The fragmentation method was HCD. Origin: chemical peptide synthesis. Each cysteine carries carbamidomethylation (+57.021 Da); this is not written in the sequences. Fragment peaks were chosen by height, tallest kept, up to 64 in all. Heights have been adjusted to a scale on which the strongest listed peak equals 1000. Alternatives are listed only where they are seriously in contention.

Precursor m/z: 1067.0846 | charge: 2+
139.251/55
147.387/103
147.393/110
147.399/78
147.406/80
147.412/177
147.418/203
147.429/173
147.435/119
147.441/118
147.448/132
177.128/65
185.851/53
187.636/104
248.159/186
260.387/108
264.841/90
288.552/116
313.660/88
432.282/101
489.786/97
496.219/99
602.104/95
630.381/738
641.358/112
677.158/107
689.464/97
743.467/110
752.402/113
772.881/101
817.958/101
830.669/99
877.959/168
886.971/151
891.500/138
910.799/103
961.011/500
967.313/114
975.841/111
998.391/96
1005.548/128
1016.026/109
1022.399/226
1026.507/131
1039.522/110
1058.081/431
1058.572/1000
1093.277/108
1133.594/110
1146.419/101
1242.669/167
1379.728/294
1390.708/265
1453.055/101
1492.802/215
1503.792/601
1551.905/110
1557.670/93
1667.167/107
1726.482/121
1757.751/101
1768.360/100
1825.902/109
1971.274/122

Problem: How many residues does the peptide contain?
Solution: 19 residues long.

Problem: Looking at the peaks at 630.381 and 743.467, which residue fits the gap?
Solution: A difference of 113.086 is observed; it matches leucine or isoleucine (L/I), residue mass 113.084.

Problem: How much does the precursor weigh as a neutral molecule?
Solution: The m/z less the proton mass (1.00728), all multiplied by 2, is 2132.155 Da.

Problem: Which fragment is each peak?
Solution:
m/z 248.16: y2 +TK
m/z 432.28: y4 +AL
m/z 630.38: y6 +PT
m/z 743.47: y7 +L
m/z 1242.67: y11
m/z 1379.73: y12 +H
m/z 1492.80: y13 +L
m/z 961.01: y17++
m/z 641.36: b6
m/z 891.50: b8 +LH
m/z 1005.55: b9 +N
m/z 1390.71: b12 +QQE
m/z 1503.79: b13 +L
m/z 752.40: b13++
m/z 886.97: b16++ +PTA
m/z 877.96: b16-H2O++
m/z 1058.08: precursor-H2O++
m/z 1058.57: precursor-NH3++

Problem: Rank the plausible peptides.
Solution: LVSNNILHNQQELPTALTK
ID confidence: high